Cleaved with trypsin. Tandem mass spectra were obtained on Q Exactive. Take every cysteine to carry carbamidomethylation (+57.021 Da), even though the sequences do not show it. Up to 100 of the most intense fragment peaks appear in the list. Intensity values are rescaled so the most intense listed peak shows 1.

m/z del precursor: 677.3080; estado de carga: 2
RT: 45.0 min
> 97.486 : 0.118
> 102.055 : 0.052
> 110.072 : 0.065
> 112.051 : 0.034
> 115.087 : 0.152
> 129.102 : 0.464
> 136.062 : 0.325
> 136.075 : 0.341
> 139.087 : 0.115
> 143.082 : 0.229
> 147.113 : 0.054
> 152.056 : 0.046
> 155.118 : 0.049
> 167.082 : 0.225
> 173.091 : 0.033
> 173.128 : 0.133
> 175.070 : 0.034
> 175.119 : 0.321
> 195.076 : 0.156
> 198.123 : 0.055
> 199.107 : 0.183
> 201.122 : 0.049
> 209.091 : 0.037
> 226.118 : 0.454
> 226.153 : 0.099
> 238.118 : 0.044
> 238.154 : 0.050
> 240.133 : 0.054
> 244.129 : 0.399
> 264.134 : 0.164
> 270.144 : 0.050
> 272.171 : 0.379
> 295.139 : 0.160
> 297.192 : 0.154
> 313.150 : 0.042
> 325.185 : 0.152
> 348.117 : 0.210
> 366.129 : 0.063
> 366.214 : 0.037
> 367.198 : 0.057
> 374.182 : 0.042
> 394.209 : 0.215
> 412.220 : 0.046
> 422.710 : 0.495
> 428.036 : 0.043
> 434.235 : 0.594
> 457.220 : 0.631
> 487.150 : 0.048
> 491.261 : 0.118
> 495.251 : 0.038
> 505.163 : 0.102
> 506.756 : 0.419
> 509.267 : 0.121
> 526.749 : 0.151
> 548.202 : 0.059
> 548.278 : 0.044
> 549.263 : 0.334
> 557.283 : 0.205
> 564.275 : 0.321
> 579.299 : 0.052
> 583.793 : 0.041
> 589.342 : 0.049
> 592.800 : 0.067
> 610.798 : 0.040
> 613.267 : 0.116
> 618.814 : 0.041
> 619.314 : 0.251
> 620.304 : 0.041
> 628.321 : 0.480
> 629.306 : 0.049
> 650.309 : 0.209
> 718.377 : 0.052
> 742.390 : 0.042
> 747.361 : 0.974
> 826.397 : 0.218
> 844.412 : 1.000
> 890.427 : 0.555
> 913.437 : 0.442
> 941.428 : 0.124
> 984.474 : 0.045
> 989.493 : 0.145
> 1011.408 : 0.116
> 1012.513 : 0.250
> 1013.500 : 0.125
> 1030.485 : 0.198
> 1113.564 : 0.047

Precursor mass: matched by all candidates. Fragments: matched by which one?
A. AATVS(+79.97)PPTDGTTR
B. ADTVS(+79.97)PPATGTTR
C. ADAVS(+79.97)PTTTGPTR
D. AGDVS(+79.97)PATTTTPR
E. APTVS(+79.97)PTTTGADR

AATVS(+79.97)PPTDGTTR, labeled A.

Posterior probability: 0.99
What each peak is: 115.087 (a2); 143.082 (b2); 173.091 (int. AT); 173.128 (int. TV-CO); 175.119 (y1); 199.107 (int. PT); 201.122 (int. TV); 226.118 (b3-H2O); 244.129 (b3); 325.185 (b4-H2O); 374.182 (y7++); 412.220 (b5-H3PO4); 422.710 (y8++); 434.235 (y4); 457.220 (y9-H3PO4++); 506.756 (y10-H3PO4++); 509.267 (b6-H3PO4); 549.263 (y5); 557.283 (y11-H3PO4++); 592.800 (y12-H3PO4++); 628.321 (p-H3PO4++); 650.309 (y6); 747.361 (y7); 826.397 (y8-H2O); 844.412 (y8); 913.437 (y9-H3PO4); 1011.408 (y9); 1012.513 (y10-H3PO4); 1113.564 (y11-H3PO4)